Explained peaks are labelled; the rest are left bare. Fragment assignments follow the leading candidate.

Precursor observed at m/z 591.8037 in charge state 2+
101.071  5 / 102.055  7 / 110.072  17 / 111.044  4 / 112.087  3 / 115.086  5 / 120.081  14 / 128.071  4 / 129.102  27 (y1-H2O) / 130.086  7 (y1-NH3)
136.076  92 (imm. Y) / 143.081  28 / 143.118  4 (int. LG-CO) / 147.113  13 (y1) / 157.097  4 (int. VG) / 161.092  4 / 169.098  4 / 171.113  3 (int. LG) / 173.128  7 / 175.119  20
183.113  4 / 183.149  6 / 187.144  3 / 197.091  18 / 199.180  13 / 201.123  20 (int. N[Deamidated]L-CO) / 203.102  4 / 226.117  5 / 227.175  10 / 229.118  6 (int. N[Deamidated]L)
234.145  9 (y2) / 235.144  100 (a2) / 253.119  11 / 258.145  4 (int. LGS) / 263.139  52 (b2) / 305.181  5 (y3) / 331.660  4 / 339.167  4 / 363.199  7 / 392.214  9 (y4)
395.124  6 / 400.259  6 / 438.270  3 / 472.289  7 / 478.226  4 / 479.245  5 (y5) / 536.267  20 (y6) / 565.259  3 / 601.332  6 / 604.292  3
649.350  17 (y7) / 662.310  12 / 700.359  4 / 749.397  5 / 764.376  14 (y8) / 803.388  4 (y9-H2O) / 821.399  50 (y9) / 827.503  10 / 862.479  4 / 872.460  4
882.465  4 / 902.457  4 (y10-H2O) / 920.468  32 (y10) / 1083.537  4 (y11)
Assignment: VYVGN[Deamidated]LGSSASK - confident, 99%
PTMs: deamidation on N5 | Calculated monoisotopic mass: 1181.5928 Da | Mass error: +0.0 ppm | Matched intensity: 63% | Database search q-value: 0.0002 | Neutral mass: 1181.593 Da

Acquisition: The analysed material came from Drosophila melanogaster. Cleaved with trypsin. Mass spectrometer Q Exactive, fragmentation HCD.